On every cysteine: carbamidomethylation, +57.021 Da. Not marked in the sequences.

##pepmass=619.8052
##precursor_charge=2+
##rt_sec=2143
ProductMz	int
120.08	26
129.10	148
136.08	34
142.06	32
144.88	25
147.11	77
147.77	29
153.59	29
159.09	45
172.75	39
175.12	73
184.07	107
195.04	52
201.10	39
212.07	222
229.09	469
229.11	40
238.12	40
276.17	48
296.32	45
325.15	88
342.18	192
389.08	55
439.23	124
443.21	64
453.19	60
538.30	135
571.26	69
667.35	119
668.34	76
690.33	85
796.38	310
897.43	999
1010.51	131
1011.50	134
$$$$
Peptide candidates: {"NNITEEVYTR": "99%"}
Modified residues: none
Precursor error: +1.6 ppm
Backbone bonds with an ion: 8 of 9
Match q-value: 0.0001
Protein: Structural maintenance of chromosomes protein 1, putative (PF3D7_1130700, Q8II57)
Location: 988-997
Taxon: Plasmodium falciparum
Neutral mass: 1237.596 Da
Stretches of unproven order: none
Labelled peaks: 175.12 [y1]; 276.17 [y2]; 439.23 [y3]; 538.30 [y4]; 667.35 [y5]; 796.38 [y6]; 897.43 [y7]; 1010.51 [y8]; 229.09 [b2]; 342.18 [b3]; 212.07 [b2-NH3]; 325.15 [b3-NH3]; 201.10 [a2]; 136.08 [imm. Y]

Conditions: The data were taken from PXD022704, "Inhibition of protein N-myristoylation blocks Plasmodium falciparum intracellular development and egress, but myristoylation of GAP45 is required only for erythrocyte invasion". Organism of origin: Plasmodium falciparum 3D7. The study tests how inhibiting N-myristoyltransferase with IMP-1002 during schizogony affects protein myristoylation in synchronized blood-stage Plasmodium falciparum. Parasites were metabolically labelled with the myristic acid analogue YnMyr for 11 hours (34 to 45 hours post-invasion) in the presence of IMP-1002 or DMSO. Labelled proteins were click-tagged, enriched on neutravidin and quantified label-free, with 3 biological replicates each injected 3 times. The sample: strain: 3D7; material: schizont-stage parasites (saponin-lysed infected erythrocytes); treatment: vehicle (DMSO); time: 11 hours labelling, 34 to 45 hours post-invasion; medium: RPMI 1640 with Albumax II; extract: YnMyr-labelled proteins, neutravidin enriched. Cleaved with trypsin. Note that the instrument was Q Exactive.